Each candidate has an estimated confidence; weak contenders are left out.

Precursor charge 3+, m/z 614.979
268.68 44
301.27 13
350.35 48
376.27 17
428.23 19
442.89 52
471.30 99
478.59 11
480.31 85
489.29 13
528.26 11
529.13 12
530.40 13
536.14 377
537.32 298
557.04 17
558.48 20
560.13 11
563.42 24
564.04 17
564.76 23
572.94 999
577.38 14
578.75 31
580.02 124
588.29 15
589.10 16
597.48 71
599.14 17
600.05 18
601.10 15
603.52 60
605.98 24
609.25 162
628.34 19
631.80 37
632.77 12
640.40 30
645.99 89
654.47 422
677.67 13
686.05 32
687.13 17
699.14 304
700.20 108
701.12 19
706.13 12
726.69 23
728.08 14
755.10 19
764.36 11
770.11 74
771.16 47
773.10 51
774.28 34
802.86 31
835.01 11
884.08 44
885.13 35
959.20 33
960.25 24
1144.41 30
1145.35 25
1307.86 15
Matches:
1) (+229.16)-VVEESWNAYPYTR - 0.99
Theoretical neutral mass: 1841.9151 Da
Share of listed intensity explained: 63%
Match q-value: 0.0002
Taxon: Mus musculus
Fragment assignments: b6-H2O 2+ 471.30; b6 2+ 480.31; y4 536.14; b8 2+ 572.94; b9 2+ 654.47; b4 686.05; b4 M+1 687.13; y5 699.14; y5 M+1 700.20; y6 770.11; y6 M+1 771.16; b5 773.10; y7 884.08; b6 959.20; b6 M+1 960.25; b8 1144.41; b8 M+1 1145.35

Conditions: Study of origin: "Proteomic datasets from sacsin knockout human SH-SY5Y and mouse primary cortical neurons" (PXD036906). Species: Mus musculus. Protein cleavage by trypsin. Fragmentation type: CID. MS2 resolution: low (0.5 m/z tolerance).